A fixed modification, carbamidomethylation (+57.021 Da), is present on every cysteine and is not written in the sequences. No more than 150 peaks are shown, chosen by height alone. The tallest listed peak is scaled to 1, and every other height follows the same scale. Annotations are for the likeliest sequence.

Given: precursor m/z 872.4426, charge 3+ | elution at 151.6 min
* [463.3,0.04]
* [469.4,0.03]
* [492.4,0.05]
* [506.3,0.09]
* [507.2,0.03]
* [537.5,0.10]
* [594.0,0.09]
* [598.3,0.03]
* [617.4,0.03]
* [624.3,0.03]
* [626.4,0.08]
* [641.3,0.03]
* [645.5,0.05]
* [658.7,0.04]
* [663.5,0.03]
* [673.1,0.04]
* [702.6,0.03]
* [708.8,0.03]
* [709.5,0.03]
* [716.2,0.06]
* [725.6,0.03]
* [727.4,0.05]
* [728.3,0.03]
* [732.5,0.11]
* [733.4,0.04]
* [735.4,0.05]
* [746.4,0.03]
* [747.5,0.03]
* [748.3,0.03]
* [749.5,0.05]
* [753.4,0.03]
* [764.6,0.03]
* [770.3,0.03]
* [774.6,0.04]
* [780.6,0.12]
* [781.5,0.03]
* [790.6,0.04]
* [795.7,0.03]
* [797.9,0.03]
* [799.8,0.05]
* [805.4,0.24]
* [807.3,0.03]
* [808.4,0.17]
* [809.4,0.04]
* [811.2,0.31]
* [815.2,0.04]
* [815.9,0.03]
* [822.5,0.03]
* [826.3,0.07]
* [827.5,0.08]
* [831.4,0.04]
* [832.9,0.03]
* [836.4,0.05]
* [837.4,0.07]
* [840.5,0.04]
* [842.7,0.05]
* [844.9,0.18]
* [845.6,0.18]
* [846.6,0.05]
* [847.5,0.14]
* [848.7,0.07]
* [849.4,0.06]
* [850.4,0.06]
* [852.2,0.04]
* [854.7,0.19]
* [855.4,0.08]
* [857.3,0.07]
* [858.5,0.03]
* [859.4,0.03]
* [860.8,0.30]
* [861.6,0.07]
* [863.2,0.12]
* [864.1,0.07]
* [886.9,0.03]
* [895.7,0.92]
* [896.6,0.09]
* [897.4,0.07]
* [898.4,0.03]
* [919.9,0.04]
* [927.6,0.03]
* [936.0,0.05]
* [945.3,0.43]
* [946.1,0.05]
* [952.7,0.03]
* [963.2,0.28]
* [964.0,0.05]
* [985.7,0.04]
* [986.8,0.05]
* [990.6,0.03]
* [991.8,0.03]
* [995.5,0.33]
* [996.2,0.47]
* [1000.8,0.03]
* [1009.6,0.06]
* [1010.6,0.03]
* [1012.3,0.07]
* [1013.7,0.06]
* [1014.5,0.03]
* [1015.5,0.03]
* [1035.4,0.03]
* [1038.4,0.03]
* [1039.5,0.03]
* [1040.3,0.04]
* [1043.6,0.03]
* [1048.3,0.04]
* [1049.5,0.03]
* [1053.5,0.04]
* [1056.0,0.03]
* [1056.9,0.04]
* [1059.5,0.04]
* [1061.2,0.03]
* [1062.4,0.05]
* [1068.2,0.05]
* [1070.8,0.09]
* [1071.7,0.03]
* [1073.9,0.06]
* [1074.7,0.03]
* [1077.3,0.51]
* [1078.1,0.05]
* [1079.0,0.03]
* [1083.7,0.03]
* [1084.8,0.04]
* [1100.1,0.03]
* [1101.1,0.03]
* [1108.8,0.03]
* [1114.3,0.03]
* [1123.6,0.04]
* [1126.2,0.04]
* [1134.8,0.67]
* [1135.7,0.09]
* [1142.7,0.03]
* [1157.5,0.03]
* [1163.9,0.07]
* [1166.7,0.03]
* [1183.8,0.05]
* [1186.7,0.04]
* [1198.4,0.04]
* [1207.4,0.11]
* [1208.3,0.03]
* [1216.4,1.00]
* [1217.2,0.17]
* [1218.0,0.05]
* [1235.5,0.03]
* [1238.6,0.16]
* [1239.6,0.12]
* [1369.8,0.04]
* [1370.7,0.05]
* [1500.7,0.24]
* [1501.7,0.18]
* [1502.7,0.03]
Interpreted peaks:
- 492.4: y4
- 735.4: y7 +AGD
- 537.5: y10++ +PLK
- 1186.7: y11 +L
- 594.0: y11++
- 780.6: y14++ +EDE
- 844.9: y15++ +E
- 895.7: y16++ +T
- 945.3: y17++ +V
- 995.5: y18++ +T
- 1077.3: y19++ +Y
- 1134.8: y20++ +D
- 1216.4: y21++ +Y
- 811.2: y21+++
- 826.3: b7
- 808.4: b7-H2O
- 1207.4: y21-H2O++ or y21-NH3++
- 809.4: b7-H2O 13C
Top candidate: ALYDYTVTEEDELPLKAGDVFVK [99%]
Modified residues: none
Precursor error: +0.2 ppm
Explained intensity: 40%
Bonds covered: 12 of 22
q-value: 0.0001
Precursor neutral mass: 2614.306 Da

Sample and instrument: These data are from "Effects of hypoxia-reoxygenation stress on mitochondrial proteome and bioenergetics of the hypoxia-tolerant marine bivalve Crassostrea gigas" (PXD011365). The material is from Magallana gigas. Sample details: material: gill mitochondria; extract: phosphoprotein-enriched mitochondrial proteins. The protein sample was treated with trypsin for digestion. Fragmented by CID. Fragment masses are of low resolution, good to about 0.5 m/z.